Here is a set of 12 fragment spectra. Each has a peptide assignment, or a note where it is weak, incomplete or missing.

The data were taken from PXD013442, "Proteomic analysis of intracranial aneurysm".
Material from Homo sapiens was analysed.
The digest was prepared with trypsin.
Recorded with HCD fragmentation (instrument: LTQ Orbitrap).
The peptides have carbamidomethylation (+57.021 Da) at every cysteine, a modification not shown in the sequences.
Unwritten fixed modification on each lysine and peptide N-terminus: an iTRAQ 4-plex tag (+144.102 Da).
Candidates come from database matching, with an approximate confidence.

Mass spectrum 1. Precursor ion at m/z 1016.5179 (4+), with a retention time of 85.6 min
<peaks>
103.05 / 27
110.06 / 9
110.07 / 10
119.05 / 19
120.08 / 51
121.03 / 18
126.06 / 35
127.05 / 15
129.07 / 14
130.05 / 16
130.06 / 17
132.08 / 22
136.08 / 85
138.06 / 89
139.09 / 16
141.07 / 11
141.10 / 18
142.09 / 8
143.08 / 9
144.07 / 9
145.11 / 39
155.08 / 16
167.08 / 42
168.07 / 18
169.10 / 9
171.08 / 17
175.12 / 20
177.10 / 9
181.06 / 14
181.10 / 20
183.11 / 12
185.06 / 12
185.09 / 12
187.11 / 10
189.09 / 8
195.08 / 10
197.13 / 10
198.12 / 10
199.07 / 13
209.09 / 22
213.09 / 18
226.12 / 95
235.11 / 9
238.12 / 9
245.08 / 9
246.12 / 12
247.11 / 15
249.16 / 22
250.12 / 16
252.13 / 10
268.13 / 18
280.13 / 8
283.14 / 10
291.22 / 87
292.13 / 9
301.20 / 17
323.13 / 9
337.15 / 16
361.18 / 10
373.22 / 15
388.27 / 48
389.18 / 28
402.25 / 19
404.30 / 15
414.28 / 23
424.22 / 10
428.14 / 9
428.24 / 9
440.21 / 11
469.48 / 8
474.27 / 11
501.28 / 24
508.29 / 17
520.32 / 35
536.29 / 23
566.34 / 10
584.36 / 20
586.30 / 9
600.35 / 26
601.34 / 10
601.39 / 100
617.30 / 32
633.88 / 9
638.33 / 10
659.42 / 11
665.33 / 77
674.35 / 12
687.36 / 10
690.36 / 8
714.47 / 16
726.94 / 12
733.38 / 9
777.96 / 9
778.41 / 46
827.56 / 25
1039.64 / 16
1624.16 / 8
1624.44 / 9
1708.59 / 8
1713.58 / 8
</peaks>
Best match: VEYELSEEGDEPQYLDLPSTATSVNIPDLLPGRK
Probability correct: 0.90
Modifications: only the fixed ones | Formula: C174[13C]6H284N42[15N]2O62
What each peak is: 136.08 is immonium Y | 145.11 is intact tag | 291.22 is y1 | 301.20 is y4++ | 373.22 is b2 | 389.18 is internal PQY | 414.28 is y6++ | 440.21 is internal NIPD | 508.29 is a3 | 520.32 is y8++ | 536.29 is b3 | 584.36 is y4-NH3 | 601.39 is y4 | 617.30 is internal PQYLD | 633.88 is y10++ | 665.33 is b4 | 714.47 is y5 | 726.94 is y12++ | 778.41 is b5 | 827.56 is y6 | 1039.64 is y8

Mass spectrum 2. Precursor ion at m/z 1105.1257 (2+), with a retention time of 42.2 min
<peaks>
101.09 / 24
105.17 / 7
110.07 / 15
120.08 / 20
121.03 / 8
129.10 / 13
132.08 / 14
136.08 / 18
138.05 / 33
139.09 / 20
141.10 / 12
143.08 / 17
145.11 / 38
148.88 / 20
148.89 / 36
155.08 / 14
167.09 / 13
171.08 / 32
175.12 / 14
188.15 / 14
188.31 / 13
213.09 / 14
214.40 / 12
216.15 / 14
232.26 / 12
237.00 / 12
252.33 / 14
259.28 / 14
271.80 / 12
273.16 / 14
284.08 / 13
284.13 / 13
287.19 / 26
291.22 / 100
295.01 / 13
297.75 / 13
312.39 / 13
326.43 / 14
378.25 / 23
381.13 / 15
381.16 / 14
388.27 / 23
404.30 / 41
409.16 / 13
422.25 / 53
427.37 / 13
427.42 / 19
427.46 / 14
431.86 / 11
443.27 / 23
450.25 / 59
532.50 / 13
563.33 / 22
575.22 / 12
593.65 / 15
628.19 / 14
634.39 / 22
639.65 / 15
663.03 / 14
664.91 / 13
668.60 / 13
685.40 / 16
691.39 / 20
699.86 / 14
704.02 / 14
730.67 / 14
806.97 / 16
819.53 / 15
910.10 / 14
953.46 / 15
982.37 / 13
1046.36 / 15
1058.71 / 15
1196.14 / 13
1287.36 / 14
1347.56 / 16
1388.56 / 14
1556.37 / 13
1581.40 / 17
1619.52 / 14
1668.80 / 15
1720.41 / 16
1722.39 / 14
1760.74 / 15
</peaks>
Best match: AAYLQETGKPLDETLK
Probability correct: 0.99
Modifications: only the fixed ones | Formula: C91[13C]9H165N22[15N]3O30
What each peak is: 136.08 is immonium Y | 145.11 is intact tag | 188.15 is a1 | 216.15 is b1 | 287.19 is b2 | 291.22 is y1 | 404.30 is y2 | 422.25 is a3 | 450.25 is b3 | 563.33 is b4 | 634.39 is y4 | 691.39 is b5

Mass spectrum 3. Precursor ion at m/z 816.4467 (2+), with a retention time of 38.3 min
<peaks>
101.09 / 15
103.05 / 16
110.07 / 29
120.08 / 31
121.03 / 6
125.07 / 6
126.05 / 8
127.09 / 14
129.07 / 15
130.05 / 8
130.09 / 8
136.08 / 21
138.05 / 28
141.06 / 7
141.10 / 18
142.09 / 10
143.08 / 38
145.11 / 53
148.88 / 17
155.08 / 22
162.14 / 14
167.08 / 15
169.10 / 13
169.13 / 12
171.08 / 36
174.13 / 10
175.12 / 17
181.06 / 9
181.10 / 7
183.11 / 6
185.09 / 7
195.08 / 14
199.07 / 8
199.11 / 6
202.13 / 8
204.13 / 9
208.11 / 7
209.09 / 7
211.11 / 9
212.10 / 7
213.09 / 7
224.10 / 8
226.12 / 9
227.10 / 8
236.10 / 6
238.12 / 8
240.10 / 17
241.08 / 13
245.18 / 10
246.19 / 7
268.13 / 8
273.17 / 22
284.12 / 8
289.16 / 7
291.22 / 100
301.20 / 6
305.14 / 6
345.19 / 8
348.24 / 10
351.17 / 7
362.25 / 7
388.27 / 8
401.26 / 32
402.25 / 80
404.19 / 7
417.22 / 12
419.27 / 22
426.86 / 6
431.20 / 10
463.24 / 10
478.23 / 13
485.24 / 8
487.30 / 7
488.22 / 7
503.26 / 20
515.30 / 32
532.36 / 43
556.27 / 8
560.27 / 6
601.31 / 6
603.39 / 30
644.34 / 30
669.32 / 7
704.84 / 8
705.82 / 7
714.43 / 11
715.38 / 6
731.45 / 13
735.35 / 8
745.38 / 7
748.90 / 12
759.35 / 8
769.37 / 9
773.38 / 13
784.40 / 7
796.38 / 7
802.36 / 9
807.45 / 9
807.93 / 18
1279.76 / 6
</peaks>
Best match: QLEEEQQALQK
Probability correct: 0.99
Modifications: only the fixed ones | Formula: C64[13C]6H118N18[15N]2O24
What each peak is: 145.11 is intact tag | 245.18 is a1 | 273.17 is b1 | 291.22 is y1 | 401.26 is y2-H2O | 402.25 is y2-NH3 | 419.27 is y2 | 487.30 is a3 | 515.30 is b3 | 532.36 is y3 | 603.39 is y4 | 644.34 is b4 | 714.43 is y5-NH3 | 731.45 is y5 | 745.38 is a5 | 773.38 is b5 | 807.45 is p-H2O++ | 807.93 is p-NH3++

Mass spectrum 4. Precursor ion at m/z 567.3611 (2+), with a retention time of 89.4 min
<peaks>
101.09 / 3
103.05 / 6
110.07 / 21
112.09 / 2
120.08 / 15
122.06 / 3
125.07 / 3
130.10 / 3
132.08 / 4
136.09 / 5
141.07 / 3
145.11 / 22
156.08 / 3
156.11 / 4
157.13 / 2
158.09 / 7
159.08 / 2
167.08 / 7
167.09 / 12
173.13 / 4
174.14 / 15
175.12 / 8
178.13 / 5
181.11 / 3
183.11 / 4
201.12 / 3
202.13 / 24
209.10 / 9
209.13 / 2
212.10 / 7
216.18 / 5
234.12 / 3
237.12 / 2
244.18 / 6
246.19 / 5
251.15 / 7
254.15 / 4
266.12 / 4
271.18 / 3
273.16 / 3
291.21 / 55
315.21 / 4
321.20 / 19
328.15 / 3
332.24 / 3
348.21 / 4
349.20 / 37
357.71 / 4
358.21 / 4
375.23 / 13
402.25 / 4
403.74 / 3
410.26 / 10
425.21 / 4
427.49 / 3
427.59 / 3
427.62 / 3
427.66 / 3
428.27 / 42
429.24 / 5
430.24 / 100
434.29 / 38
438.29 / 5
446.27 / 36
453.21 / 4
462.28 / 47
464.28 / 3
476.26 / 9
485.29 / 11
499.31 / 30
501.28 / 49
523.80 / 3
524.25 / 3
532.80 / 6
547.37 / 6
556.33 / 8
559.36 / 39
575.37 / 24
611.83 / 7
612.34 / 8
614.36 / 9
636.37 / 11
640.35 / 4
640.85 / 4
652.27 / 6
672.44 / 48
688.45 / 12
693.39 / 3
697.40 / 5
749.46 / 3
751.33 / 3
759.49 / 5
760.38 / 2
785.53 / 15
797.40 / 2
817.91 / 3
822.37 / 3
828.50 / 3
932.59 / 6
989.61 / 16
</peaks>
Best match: GFLLLASLR
Probability correct: 0.99
Modifications: only the fixed ones | Formula: C51[13C]3H92N13[15N]O12
What each peak is: 112.09 is immonium R-NH3 | 120.08 is immonium F | 145.11 is intact tag | 158.09 is y1-NH3 | 174.14 is a1 | 175.12 is y1 | 202.13 is b1 | 271.18 is y2-NH3 | 321.20 is a2 | 349.20 is b2 | 358.21 is y3-NH3 | 375.23 is y3 | 429.24 is y4-NH3 | 434.29 is a3 | 446.27 is y4 | 462.28 is b3 | 547.37 is a4 | 559.36 is y5 | 575.37 is b4 | 672.44 is y6 | 688.45 is b5 | 759.49 is b6 | 785.53 is y7 | 828.50 is b7-H2O | 932.59 is y8

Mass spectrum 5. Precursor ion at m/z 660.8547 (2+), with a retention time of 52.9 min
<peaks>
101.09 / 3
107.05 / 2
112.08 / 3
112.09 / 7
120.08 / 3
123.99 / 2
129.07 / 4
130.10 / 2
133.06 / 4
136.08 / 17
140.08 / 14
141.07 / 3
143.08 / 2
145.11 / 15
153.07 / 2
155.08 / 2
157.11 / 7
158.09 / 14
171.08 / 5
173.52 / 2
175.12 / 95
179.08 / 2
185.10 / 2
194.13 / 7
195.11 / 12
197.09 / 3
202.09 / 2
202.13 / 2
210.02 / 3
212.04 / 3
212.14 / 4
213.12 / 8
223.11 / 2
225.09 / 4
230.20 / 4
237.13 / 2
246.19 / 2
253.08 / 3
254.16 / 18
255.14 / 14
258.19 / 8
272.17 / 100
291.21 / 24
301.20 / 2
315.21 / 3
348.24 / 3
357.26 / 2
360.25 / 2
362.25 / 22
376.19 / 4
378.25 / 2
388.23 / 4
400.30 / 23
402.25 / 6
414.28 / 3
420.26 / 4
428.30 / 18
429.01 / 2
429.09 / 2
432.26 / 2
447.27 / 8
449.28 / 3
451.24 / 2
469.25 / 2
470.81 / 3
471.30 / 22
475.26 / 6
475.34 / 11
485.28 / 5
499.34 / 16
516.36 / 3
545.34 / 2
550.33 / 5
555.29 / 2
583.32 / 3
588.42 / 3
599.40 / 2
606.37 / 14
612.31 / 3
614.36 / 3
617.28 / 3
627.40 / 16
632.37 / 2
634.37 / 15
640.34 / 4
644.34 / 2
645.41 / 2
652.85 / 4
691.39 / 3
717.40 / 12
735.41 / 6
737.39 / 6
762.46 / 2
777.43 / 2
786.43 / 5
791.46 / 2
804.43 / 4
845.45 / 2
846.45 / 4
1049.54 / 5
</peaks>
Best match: IGLAQYSGDPR
Probability correct: 0.99
Modifications: only the fixed ones | Formula: C55[13C]3H93N16[15N]O18
What each peak is: 112.09 is immonium R-NH3 | 136.08 is immonium Y | 145.11 is intact tag | 157.11 is y1-H2O | 158.09 is y1-NH3 | 175.12 is y1 | 230.20 is a1 | 254.16 is y2-H2O | 255.14 is y2-NH3 | 258.19 is b1 | 272.17 is y2 | 315.21 is b2 | 400.30 is a3 | 428.30 is b3 | 499.34 is b4 | 599.40 is a5 | 627.40 is b5 | 1049.54 is b9

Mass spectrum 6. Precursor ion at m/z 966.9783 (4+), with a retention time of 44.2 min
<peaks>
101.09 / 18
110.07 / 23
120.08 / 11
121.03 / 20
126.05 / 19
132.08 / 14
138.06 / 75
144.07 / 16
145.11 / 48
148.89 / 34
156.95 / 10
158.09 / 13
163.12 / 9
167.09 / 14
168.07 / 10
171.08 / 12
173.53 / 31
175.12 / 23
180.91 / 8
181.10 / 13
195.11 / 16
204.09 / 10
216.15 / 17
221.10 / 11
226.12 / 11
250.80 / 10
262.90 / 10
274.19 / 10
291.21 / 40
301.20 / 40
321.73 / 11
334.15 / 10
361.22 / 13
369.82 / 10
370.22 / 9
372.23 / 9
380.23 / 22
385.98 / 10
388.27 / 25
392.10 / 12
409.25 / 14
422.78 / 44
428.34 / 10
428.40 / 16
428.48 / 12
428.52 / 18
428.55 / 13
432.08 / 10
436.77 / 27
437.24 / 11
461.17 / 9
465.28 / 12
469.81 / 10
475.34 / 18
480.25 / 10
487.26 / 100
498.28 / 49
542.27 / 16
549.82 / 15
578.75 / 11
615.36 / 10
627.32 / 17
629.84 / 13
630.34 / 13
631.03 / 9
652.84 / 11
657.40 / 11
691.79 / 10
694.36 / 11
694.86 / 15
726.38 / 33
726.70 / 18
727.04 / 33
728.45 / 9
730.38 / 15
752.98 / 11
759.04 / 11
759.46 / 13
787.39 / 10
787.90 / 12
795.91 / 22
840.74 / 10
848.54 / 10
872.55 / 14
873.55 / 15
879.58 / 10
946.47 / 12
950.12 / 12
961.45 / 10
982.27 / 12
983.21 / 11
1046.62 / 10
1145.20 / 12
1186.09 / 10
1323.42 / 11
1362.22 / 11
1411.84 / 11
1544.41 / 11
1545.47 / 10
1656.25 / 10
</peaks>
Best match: AVGDKLPECEADDGCPKPPEIAHGYVEHSVR
Probability correct: 0.99
Modifications: only the fixed ones | Formula: C158[13C]9H262N45[15N]3O53S2
What each peak is: 110.07 is immonium H | 145.11 is intact tag | 158.09 is y1-NH3 | 175.12 is y1 | 216.15 is b1 | 274.19 is y2 | 361.22 is y3 | 372.23 is b3 | 380.23 is b5++ | 436.77 is b6++ | 437.24 is internal PPEI | 487.26 is b4 | 498.28 is y4 | 542.27 is y9++ | 549.82 is b8++ | 627.32 is y5 | 629.84 is b9++ | 630.34 is b9++ 13C | 694.36 is b10++ | 694.86 is b10++ 13C | 726.38 is y6 | 759.04 is b17+++ | 759.46 is b5 | 787.39 is b12++ | 787.90 is b12++ 13C | 795.91 is y14++ | 872.55 is b6 | 946.47 is y8

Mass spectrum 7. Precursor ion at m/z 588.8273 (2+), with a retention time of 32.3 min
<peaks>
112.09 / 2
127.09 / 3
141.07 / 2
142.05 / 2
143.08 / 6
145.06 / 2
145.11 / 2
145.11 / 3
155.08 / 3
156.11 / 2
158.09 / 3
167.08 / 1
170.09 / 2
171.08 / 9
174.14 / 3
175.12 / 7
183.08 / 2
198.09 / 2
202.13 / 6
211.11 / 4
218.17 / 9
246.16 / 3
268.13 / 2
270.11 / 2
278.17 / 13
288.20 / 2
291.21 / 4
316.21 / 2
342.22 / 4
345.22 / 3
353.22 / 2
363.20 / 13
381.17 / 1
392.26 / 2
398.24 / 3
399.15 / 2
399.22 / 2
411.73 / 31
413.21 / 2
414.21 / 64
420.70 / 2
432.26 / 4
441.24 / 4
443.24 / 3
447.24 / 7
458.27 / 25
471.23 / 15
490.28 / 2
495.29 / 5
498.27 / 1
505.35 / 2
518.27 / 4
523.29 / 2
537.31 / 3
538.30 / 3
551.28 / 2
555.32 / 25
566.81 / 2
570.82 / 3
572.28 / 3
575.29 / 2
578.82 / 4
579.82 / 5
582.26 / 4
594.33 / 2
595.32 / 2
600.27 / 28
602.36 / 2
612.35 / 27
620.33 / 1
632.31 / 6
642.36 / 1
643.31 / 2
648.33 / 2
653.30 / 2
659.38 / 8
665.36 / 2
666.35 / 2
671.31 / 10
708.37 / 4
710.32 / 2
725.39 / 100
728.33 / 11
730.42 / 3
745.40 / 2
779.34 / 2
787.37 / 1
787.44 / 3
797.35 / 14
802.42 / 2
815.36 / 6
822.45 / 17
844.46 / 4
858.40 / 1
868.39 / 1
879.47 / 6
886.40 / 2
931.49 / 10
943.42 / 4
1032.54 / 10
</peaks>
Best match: TSGGAGGLGSLR
Probability correct: 0.90
Modifications: only the fixed ones | Formula: C45[13C]3H85N16[15N]O17
What each peak is: 112.09 is immonium R-NH3 | 145.11 is intact tag | 158.09 is y1-NH3 | 175.12 is y1 | 218.17 is a1 | 246.16 is b1 | 288.20 is y2 | 432.26 is y4 | 447.24 is b4 | 490.28 is a5 | 518.27 is b5 | 575.29 is b6 | 579.82 is p-H2O++ | 602.36 is y6 | 632.31 is b7 | 642.36 is y7-NH3 | 659.38 is y7 | 730.42 is y8 | 745.40 is b8 | 787.44 is y9 | 802.42 is b9 | 844.46 is y10 | 931.49 is y11

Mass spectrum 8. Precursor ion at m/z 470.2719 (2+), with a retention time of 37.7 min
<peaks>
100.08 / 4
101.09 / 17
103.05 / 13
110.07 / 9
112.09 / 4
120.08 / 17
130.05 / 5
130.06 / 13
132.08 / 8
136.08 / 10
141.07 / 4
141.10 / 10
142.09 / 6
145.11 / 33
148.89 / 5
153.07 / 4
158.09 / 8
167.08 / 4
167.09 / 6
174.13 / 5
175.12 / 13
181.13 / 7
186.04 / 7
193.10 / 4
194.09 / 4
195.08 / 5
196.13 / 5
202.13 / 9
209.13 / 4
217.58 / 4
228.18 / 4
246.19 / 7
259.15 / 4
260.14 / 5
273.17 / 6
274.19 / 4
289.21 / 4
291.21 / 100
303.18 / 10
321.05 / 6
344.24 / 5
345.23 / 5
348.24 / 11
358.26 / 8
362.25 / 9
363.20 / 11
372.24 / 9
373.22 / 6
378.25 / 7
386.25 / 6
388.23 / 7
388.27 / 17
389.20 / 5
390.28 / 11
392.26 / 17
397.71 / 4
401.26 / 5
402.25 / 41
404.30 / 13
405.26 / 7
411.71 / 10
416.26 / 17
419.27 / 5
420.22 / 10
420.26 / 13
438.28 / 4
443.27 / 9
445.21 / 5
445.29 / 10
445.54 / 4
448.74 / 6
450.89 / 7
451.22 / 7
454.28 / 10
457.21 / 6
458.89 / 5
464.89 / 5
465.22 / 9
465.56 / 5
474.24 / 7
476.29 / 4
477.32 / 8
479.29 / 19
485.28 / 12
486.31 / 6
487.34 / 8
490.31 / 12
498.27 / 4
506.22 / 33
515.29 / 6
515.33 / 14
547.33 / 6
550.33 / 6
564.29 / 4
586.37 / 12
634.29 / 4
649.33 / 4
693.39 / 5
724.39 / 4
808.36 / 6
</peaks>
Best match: ASASTSK
Probability correct: 0.98
Modifications: only the fixed ones | Formula: C33[13C]6H70N10[15N]2O14
What each peak is: 145.11 is intact tag | 274.19 is y1-NH3 | 291.21 is y1 | 303.18 is b2 | 378.25 is y2 | 479.29 is y3 | 649.33 is b6 | 724.39 is y6

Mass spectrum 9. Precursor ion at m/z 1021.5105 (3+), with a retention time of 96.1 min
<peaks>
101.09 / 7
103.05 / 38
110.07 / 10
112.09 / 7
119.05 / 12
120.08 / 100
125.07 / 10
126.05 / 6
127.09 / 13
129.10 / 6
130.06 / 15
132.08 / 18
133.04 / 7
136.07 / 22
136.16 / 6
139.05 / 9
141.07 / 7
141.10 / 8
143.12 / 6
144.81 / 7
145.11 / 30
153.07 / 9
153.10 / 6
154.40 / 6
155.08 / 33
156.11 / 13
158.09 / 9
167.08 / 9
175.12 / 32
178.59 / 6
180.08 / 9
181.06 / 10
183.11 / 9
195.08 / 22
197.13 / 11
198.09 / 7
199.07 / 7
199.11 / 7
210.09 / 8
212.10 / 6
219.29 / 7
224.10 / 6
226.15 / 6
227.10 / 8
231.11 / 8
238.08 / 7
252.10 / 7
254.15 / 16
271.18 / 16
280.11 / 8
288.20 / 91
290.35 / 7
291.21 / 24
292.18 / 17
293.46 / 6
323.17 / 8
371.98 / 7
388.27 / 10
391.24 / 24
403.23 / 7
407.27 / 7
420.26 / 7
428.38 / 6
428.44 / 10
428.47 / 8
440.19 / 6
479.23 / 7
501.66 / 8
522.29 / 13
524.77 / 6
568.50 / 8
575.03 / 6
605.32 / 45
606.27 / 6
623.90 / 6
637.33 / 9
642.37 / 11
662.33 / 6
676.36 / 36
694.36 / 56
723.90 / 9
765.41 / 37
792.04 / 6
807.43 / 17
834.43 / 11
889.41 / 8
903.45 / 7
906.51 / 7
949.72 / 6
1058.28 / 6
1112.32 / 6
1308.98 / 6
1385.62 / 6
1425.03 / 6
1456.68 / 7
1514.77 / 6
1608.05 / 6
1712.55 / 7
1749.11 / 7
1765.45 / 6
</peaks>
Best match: FVMTAASCFQSQNPGVSTVVLGAYDLR
Probability correct: 0.90
Modifications: only the fixed ones | Formula: C132[13C]3H212N35[15N]O41S2
What each peak is: 112.09 is immonium R-NH3 | 120.08 is immonium F | 127.09 is internal PG-CO | 133.04 is immonium C(cam) | 136.07 is immonium Y | 145.11 is intact tag | 155.08 is internal PG | 158.09 is y1-NH3 | 175.12 is y1 | 212.10 is internal NP | 254.15 is internal PGV | 271.18 is y2-NH3 | 288.20 is y2 | 292.18 is b1 | 391.24 is b2 | 403.23 is y3 | 522.29 is b3 | 605.32 is b4-H2O | 637.33 is y5 | 676.36 is b5-H2O | 694.36 is y6 | 723.90 is y14++ | 765.41 is b6 | 807.43 is y7 | 834.43 is b7-H2O | 906.51 is y8

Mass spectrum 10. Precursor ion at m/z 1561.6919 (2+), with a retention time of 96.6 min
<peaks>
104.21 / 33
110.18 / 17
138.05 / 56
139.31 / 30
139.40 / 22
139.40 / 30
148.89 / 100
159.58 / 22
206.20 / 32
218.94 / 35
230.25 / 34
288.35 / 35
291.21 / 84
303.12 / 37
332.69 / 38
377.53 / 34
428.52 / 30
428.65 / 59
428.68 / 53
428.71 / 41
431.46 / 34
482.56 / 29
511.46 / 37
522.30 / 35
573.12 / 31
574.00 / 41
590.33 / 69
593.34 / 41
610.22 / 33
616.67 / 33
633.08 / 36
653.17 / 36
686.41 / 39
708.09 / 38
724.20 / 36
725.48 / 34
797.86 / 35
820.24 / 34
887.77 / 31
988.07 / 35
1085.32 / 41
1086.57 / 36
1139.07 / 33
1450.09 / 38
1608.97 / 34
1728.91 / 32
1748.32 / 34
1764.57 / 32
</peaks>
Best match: LTYAYFAGGDAGDAFDGFDFGDDPSDK
Probability correct: 0.60
What each peak is: 291.21 is y1 | 522.30 is b3 | 590.33 is y4 | 593.34 is b4

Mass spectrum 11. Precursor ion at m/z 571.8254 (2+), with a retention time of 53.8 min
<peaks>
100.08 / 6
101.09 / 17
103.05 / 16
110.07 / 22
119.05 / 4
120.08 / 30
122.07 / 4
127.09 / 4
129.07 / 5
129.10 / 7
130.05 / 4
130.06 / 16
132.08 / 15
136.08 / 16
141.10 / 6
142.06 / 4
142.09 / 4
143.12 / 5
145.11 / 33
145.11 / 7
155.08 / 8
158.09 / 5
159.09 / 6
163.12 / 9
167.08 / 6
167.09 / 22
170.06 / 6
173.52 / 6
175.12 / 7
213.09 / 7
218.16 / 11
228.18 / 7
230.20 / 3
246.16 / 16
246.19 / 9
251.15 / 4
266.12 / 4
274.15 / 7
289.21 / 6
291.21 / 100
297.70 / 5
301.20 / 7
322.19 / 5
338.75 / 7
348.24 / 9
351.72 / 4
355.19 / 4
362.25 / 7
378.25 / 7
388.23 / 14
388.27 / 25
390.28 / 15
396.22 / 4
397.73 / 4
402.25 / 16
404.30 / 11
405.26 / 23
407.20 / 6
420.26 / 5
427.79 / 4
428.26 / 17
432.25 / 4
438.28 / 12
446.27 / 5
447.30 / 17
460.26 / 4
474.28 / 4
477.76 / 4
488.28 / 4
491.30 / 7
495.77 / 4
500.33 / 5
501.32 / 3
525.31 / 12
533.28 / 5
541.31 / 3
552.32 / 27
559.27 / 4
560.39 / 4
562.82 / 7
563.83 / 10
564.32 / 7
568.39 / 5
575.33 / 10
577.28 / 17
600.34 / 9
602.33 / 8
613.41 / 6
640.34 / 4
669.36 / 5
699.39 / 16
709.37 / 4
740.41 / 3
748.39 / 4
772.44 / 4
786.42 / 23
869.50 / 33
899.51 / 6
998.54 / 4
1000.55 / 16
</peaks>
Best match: EPGLQIWR
Probability correct: 0.90
Modifications: only the fixed ones | Formula: C50[13C]3H83N14[15N]O13
What each peak is: 145.11 is intact tag | 158.09 is y1-NH3 | 159.09 is immonium W | 175.12 is y1 | 246.16 is a1 | 274.15 is b1 | 474.28 is y3 | 541.31 is b4 | 562.82 is p-H2O++ | 602.33 is y4 | 669.36 is b5 | 772.44 is y6 | 869.50 is y7

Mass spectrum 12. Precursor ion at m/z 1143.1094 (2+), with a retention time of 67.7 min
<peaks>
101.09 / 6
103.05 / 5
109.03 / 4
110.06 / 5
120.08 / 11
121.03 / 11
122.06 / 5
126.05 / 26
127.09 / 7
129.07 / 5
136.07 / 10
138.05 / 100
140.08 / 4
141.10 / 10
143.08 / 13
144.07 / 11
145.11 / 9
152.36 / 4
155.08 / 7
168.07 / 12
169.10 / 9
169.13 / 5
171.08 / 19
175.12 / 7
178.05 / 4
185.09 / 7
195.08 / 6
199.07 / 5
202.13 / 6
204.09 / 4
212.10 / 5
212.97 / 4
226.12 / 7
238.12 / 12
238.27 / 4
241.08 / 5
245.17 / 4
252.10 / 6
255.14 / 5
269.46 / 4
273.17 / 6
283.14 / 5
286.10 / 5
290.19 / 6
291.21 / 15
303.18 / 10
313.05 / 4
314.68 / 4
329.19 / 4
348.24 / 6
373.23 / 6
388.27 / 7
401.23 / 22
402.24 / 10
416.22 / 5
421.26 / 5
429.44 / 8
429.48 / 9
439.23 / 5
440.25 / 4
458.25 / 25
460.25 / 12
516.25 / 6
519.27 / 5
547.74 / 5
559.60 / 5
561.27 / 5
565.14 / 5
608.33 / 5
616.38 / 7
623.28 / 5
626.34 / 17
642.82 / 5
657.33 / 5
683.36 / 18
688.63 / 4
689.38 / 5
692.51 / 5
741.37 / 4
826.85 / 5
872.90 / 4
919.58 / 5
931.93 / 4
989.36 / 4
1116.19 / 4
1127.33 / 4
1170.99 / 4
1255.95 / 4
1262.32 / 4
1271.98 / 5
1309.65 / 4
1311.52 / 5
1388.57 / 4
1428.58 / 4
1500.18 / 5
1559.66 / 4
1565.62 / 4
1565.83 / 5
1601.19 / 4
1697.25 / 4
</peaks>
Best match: GAQGPAGPAGPPGLIGEQGISGPR
Probability correct: 0.90
Modifications: only the fixed ones | Formula: C96[13C]3H161N30[15N]O31
What each peak is: 145.11 is intact tag | 175.12 is y1 | 202.13 is b1 | 245.17 is a2 | 255.14 is y2-NH3 | 273.17 is b2 | 329.19 is y3 | 373.23 is a3 | 401.23 is b3 | 416.22 is y4 | 458.25 is b4 | 608.33 is b6-H2O | 626.34 is b6 | 683.36 is b7 | 689.38 is y14++